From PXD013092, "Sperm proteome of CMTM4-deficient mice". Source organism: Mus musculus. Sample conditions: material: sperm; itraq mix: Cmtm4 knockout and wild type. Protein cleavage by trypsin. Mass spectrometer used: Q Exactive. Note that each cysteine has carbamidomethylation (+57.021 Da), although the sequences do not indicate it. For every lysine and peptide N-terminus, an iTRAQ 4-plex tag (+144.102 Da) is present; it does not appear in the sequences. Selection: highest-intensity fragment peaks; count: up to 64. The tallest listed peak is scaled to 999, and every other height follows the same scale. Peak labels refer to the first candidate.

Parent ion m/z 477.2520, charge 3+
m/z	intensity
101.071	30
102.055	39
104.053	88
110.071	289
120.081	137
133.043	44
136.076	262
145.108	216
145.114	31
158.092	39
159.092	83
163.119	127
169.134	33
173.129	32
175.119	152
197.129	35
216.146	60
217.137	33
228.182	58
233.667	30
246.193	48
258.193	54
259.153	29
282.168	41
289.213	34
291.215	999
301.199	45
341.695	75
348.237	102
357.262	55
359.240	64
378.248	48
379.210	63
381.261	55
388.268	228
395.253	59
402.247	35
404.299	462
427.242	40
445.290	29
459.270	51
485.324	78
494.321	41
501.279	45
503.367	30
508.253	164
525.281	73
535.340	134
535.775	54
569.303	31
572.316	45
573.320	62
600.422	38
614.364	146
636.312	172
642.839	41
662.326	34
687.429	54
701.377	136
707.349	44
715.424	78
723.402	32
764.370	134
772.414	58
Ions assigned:
ion	m/z
imm Q	101.071
imm E	102.055
imm M	104.053
imm Y	136.076
whole tag	145.108
b1	216.146
y1	291.215
b2	379.210
y2	404.299
b3	508.253
y3	535.340
b4	636.312
b5	707.349
y5	723.402
b6	764.370
Ranked matches:
1. AYEQAGMMLK: 0.99
Modifications: only the fixed ones
Molecular formula: C57[13C]6H104N14[15N]2O17S2
Explained intensity: 47%
Bond coverage: 9 of 9
From protein: Gamma-soluble NSF attachment protein (Napg, Q9CWZ7)
Protein positions: 77-86
Organism: Mus musculus
Neutral mass: 1428.734 Da